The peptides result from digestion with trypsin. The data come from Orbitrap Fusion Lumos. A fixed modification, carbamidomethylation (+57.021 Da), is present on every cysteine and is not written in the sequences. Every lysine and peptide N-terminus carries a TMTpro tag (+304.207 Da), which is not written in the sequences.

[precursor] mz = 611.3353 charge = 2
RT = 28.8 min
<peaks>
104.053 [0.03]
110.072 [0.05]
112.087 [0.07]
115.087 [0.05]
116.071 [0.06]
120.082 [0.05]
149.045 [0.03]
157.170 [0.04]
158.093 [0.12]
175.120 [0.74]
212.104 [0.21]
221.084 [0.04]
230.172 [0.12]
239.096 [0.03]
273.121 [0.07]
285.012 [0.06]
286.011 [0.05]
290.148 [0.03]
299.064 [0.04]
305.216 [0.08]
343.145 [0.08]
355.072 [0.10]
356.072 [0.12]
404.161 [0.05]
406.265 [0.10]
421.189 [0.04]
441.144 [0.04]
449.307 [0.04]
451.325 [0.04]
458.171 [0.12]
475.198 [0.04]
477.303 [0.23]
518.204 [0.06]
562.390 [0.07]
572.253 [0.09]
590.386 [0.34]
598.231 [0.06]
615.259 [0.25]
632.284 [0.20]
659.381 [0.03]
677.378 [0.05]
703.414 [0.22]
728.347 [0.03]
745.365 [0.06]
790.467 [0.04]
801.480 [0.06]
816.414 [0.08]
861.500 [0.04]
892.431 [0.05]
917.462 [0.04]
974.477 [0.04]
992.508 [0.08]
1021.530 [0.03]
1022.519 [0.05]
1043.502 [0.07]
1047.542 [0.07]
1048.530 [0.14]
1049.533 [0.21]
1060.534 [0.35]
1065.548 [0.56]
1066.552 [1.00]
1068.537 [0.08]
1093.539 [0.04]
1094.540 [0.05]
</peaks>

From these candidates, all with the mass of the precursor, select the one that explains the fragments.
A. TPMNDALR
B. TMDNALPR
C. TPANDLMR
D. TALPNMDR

Which one? D, TALPNMDR.

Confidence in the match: 98%
Assignments: 175.12 = y1; 590.39 = b3; 615.26 = y5-NH3; 477.30 = b2; 632.28 = y5; 158.09 = y1-NH3; 458.17 = internal PNMD; 406.27 = b1; 343.15 = internal PNM; 305.22 = whole tag; 816.41 = y7; 1047.54 = b7; 112.09 = imm(R-NH3); 562.39 = a3; 273.12 = y2-NH3; 518.20 = y4-NH3; 801.48 = b5; 745.37 = y6; 404.16 = y3-NH3; 449.31 = a2; 421.19 = y3; 290.15 = y2; 104.05 = imm(M); 728.35 = y6-NH3